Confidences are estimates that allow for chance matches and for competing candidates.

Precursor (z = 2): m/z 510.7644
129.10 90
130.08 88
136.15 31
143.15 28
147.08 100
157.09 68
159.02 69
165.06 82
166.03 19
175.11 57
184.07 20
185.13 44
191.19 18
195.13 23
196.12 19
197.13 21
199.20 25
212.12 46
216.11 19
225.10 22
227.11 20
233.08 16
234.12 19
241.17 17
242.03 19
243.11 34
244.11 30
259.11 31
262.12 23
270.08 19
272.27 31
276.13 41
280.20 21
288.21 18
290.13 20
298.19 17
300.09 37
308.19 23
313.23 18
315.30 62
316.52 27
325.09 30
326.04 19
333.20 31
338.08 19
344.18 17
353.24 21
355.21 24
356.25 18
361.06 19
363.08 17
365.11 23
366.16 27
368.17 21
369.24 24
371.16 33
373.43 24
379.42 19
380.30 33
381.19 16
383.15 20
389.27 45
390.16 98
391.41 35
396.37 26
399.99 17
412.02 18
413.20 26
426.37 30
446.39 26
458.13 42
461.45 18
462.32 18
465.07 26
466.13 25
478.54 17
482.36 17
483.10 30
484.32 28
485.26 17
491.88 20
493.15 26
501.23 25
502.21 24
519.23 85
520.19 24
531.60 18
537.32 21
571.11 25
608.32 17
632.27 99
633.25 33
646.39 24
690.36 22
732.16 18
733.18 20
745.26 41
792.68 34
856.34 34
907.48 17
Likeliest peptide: M[Oxidation]QILEGWK (confidence 99%)
Modified residues: oxidation on M1
Molecular formula: C46H73N11O13S
Calculated monoisotopic mass: 1019.5110 Da
Explained peaks:
mz,ion
129.10,y1-H2O
147.08,y1
159.02,imm(W)
276.13,b2
333.20,y2
371.16,b3-H2O
389.27,b3
390.16,y3
519.23,y4
520.19,y4 isotope
632.27,y5
633.25,y5 isotope
745.26,y6

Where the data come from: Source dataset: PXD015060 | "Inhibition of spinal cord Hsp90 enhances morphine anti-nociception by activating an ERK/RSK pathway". The sample comes from Mus musculus. Sample details: material: spinal cord lysate; extract: SDS-PAGE gel slice, in-gel trypsin digest. MS used: Orbitrap Fusion Lumos. Low-resolution MS/MS; allow 0.5 m/z on fragment masses.